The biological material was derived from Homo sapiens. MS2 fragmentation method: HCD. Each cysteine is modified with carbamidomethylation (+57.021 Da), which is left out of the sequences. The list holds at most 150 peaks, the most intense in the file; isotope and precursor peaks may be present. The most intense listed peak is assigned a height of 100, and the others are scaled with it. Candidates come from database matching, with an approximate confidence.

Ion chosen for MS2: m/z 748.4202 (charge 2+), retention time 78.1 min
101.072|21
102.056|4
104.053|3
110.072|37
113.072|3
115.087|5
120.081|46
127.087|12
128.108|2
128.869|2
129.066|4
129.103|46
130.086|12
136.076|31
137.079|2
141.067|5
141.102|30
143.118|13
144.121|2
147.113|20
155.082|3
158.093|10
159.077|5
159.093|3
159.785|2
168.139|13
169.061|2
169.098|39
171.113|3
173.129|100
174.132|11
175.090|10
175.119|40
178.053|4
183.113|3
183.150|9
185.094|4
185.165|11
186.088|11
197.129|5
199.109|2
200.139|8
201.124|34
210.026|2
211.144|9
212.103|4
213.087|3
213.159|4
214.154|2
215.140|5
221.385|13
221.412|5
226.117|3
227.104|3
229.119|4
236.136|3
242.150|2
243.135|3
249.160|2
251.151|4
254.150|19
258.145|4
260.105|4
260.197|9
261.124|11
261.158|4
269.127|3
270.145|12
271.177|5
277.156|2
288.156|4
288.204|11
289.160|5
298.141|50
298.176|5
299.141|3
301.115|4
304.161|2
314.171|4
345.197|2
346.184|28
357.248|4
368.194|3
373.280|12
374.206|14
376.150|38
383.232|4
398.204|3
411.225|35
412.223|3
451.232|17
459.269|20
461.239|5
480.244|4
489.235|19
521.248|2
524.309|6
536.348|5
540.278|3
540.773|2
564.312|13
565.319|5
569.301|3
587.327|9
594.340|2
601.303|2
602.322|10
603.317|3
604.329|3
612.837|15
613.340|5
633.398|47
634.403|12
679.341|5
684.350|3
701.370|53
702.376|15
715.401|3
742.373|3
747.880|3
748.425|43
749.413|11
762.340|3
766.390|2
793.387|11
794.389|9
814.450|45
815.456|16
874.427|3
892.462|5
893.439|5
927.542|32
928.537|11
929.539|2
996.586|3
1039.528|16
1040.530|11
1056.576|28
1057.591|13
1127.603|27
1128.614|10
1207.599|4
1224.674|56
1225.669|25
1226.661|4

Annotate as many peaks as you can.
immonium Q at 101.07, immonium E at 102.06, b2-H2O+ at 141.07, y1-NH3+ at 158.09, b2+ at 159.08, y1+ at 175.12, b3-H2O+ at 254.15, y2+ at 289.16, int PAE at 298.14, int SLP at 298.18, int PAE isotope at 299.14, int AEL at 314.17, y3+ at 346.18, int LPAE at 411.23, y4+ at 459.27, int PAELI at 524.31, y10++ at 564.31, b6+ at 569.30, y5+ at 587.33, y11-NH3++ at 604.33, y11++ at 612.84, y11++ isotope at 613.34, y6-NH3+ at 684.35, y6+ at 701.37, y6+ isotope at 702.38, y7+ at 814.45, y7+ isotope at 815.46, y8+ at 927.54, y8+ isotope at 928.54, y8+ 2nd isotope at 929.54, y9+ at 1056.58, y11+ at 1224.67, y11+ isotope at 1225.67

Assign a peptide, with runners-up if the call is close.
ASLPAELINQIGNR
Estimated confidence: probable, 90%
Runners-up: none found